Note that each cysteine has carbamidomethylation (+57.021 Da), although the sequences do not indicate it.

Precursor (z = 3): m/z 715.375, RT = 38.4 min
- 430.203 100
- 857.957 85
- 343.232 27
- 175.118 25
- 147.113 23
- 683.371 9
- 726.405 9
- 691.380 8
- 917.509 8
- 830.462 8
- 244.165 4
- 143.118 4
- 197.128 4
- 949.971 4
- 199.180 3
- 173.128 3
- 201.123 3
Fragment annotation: 430.203 b4, 857.957 y16++, 147.113 y1, 691.380 y7, 949.971 b18++
Suggested sequence: TGRN[Deamidated]PRTGEEIQIPAGYGVK
Confidence: leaning, 80%
Could also be: something else - doubtful, 20%

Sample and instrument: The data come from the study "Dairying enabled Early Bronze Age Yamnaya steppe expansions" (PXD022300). Ancient dental calculus from individuals of the western Eurasian steppe, from the Eneolithic to the Late Bronze Age, was analysed by shotgun palaeoproteomics. The aim was to detect dietary milk proteins and their animal source, and to test whether dairying began at the start of the Early Bronze Age. Each run is one individual's calculus extract. Sample details: organism: Homo sapiens; material: dental calculus (ancient). Protein cleavage by trypsin. The mass spectrometer used for acquisition was Q Exactive HF.